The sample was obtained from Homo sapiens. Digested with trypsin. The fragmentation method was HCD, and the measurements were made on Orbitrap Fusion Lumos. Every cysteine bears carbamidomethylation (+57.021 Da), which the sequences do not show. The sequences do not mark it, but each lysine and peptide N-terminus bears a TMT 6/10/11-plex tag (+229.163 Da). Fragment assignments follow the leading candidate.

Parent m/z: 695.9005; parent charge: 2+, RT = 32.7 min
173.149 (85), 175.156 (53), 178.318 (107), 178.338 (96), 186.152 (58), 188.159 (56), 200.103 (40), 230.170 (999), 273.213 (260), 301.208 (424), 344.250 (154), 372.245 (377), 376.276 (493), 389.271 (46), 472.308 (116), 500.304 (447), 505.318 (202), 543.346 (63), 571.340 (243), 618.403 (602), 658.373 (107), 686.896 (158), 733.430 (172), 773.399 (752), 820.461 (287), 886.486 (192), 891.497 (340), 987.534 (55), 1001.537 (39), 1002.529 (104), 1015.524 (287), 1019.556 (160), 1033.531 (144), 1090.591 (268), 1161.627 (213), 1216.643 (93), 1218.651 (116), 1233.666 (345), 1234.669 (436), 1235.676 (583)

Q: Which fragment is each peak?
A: y1 +K 376.276, y2 +E 505.318, y3 +L 618.403, y4 +D 733.430, y5 +S 820.461, y6 +A 891.497, y7 +Q 1019.556, y8 +A 1090.591, b1 +A 301.208, b2 +A 372.245, b3 +Q 500.304, b4 +A 571.340, b5 +S 658.373, b6 +D 773.399, b7 +L 886.486, b8 +E 1015.524, y7-H2O 1001.537, y7-NH3 1002.529, a1 273.213, a2 344.250, a3 472.308, a4 543.346, a8 987.534, prec-H2O++ 686.896, int(AQ) 200.103, cleaved tag 230.170

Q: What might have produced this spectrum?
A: AAQASDLEK [0.99]